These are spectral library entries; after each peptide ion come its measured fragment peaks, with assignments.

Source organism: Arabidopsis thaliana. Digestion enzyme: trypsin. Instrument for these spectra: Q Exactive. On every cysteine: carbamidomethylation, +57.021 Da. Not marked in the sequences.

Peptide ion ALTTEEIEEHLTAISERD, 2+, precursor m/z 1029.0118
814.490  100,
1299.625  67 [y11],
1041.539  58 [y9],
791.395  51 [y7],
506.221  43 [y4],
904.478  42 [y8],
1170.581  38 [y10],
1412.711  34 [y12],
505.284  31,
690.346  29 [y6],
751.441  27,
1541.748  24 [y13],
936.951  23 [y16^2],
619.307  21 [y5],
1153.547  18 [b10],
645.314  17 [b6],
1020.002  17 [p-H2O^2],
425.241  17,
185.130  17 [b2],
886.435  15 [y15^2],
1670.803  15 [y14],
537.342  15,
627.304  15 [b6-H2O],
1266.623  14 [b11],
859.404  14,
157.134  14 [a2],
638.355  13,
524.313  13,
424.258  12,
604.351  12,
609.293  11,
1771.844  11 [y15],
369.215  10 [b4-H2O],
211.145  10,
286.178  9 [b3],
1551.796  9 [b14],
185.094  9,
882.484  9,
290.148  9 [y2],
498.259  8 [b5-H2O],
310.213  8,
886.925  8,
1772.824  8,
795.406  8,
1367.653  8,
771.382  8 [y13^2],
516.271  7 [b5],
797.465  7,
461.192  7 [internal-TTEE],
1281.621  7 [y11-H2O],
835.911  7 [y14^2],
480.251  7,
268.168  7 [b3-H2O],
652.373  7,
360.144  7 [internal-TEE],
1016.484  7 [b9],
1523.762  6,
1011.539  6,
1125.552  6 [a10],
129.103  6,
488.262  6,
758.405  6 [b7],
1414.731  6,
1438.711  6 [b13]
Match probability: 0.99

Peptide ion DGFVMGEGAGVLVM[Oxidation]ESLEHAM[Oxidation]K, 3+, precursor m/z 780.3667
120.082  100 [imm F],
320.126  48 [b3],
357.251  35,
470.191  12,
147.114  12 [y1],
785.486  12,
129.103  11 [y1-H2O],
759.155  11,
686.414  10,
419.195  9 [b4],
456.322  9,
136.076  8,
1206.547  8 [y10],
292.131  8 [a3],
1319.635  8 [y11],
1142.562  8 [y10-CH4SO],
1107.479  8 [y9],
1043.486  7 [y9-CH4SO],
961.451  7,
1074.441  7,
130.087  7 [y1-NH3],
275.103  7,
1255.650  7,
183.150  6,
244.095  6 [internal-GEG],
211.145  6,
502.246  6 [y4],
284.126  6,
1191.600  6,
928.946  5,
197.093  5,
453.211  5,
895.427  5 [y17^2],
175.120  5,
173.056  5 [b2],
1303.639  5,
831.410  5 [y7],
143.119  4,
219.150  4,
1207.567  4,
1091.497  4,
341.145  4,
189.124  4,
960.456  4 [y8],
185.166  4,
201.124  4 [internal-SL],
488.203  4,
260.199  4,
285.157  4 [internal-GAGV],
888.437  4,
687.406  4,
312.120  4,
365.187  4 [y3],
215.103  4,
304.166  4 [internal-GFV],
815.412  4,
203.122  4,
802.403  4 [y15^2],
391.198  3 [a4],
903.416  3,
887.465  3,
262.152  3,
166.087  3,
294.148  3 [y2]
Match probability: 0.99